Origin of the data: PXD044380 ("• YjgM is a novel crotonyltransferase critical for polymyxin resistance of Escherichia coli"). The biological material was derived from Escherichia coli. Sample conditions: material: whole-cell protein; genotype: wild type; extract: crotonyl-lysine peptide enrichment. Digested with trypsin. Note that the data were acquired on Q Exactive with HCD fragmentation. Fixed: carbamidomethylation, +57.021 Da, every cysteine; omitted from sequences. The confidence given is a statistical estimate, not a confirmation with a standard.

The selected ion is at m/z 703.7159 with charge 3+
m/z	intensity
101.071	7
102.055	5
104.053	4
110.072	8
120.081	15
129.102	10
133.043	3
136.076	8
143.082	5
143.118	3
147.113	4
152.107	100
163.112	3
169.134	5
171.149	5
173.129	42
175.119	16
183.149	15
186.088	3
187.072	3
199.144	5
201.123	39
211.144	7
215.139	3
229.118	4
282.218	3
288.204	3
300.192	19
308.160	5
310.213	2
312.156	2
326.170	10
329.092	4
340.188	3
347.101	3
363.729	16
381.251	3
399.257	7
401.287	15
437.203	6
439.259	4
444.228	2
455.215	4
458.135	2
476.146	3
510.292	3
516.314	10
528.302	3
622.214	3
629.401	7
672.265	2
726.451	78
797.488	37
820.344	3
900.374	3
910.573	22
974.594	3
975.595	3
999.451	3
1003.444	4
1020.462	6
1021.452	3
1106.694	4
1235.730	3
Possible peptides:
  TVVVEGCEEK[+68.0262]LAPLDLIR	0.99
Mods: crotonylation on K10; Elemental formula: C93H157N23O30S; Monoisotopic mass: 2108.1187 Da; Share of listed intensity explained: 65%; Cleavages seen: 14 of 17; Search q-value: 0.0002; Protein: Putative selenoprotein YdfZ (ydfZ, P64465); Measured neutral mass: 2108.126 Da; Order not fixed by the main ion series: T1-V2, G6-E8
Annotated peaks:
102.055 → E immonium
133.043 → C(cam) immonium
171.149 → int. VV-CO
173.129 → a2
175.119 → y1
183.149 → int. PL-CO
187.072 → int. EG
199.144 → int. VV
201.123 → b2
211.144 → int. PL
229.118 → int. VE
282.218 → int. K[+68.0262]L-CO
288.204 → y2
300.192 → b3
308.160 → int. EK[+68.0262]-H2O
310.213 → int. K[+68.0262]L
326.170 → int. EK[+68.0262]
329.092 → int. EGC-H2O
347.101 → int. EGC
363.729 → y6++
381.251 → b4-H2O
399.257 → b4
401.287 → y3
437.203 → int. EEK[+68.0262]-H2O
455.215 → int. EEK[+68.0262]
476.146 → int. EGCE
510.292 → b5-H2O
516.314 → y4
528.302 → b5
629.401 → y5
726.451 → y6
797.488 → y7
910.573 → y8
1003.444 → b9
1106.694 → y9
1235.730 → y10